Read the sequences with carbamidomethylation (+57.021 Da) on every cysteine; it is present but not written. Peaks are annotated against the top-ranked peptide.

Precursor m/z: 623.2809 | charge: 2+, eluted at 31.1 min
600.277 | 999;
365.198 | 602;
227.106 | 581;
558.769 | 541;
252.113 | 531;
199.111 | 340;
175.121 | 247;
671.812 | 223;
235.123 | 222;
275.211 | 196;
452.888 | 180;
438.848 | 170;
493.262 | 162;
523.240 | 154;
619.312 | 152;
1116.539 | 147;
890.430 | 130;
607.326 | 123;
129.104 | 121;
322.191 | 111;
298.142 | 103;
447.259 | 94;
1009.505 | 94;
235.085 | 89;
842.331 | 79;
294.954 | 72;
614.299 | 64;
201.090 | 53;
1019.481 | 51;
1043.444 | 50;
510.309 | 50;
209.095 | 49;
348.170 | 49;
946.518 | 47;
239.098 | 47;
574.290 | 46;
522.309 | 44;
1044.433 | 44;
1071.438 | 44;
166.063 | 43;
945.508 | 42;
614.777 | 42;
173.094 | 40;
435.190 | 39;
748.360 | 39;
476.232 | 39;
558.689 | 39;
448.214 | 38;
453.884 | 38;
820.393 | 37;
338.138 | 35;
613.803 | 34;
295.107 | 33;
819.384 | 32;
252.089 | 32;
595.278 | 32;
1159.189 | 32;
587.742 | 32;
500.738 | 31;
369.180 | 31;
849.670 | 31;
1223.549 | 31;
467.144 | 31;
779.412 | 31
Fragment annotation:
b2 227.106
y11 2+ 558.769
a2 199.111
y2 275.211
y6 619.312
y11 1116.539
y9 890.430
y1-H2O 129.104
int PEA 298.142
y4 447.259
y10 1019.481
b2-H2O 209.095
precursor-NH3 2+ 614.777
y7 748.360
b3-H2O 338.138
y8 819.384
int PEAA 369.180
What it could be:
1. EPEAAEGDGDKK	almost certain
PTMs: none | Chemical formula: C50H80N14O23 | Intensity explained: 34% | Residues the ladder does not order: G7-D8, G9-D10

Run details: The sample is from Homo sapiens. MS2 fragmentation method: HCD.